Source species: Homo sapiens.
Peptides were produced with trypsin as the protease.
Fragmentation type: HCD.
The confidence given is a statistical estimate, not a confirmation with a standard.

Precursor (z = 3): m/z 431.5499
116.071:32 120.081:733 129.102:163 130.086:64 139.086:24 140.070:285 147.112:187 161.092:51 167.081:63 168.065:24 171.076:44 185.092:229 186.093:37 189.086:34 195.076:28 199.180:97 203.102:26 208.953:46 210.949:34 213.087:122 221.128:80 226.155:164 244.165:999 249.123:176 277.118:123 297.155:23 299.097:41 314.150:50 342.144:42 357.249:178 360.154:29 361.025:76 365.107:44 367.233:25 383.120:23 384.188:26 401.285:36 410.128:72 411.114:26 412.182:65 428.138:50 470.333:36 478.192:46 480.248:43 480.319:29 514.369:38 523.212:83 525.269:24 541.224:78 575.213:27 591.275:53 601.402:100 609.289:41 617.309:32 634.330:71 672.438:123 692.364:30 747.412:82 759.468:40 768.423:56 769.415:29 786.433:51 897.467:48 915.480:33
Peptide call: ETFEDSNLIPK
Confidence: 99%
Mods: none; Calculated monoisotopic mass: 1291.6296 Da; Error: -1.3 ppm; Matched intensity: 56%; Bond coverage: 6 of 10; Protein match: Asparagine synthetase [glutamine-hydrolyzing] (ASNS, P08243); Position in protein: 450-460; Protein's organism: Homo sapiens; Measured neutral mass: 1291.628 Da
Fragment annotation: 244.165 [y2], 120.081 [imm F], 147.112 [y1], 357.249 [y3], 249.123 [internal-TF], 226.155 [y2-H2O], 129.102 [y1-H2O], 277.118 [internal-FE], 213.087 [b2-H2O], 221.128 [internal-TF-CO], 130.086 [y1-NH3], 768.423 [y7-H2O], 786.433 [y7], 897.467 [y8-H2O], 470.333 [y4], 915.480 [y8], 360.154 [b3-H2O], 203.102 [a2]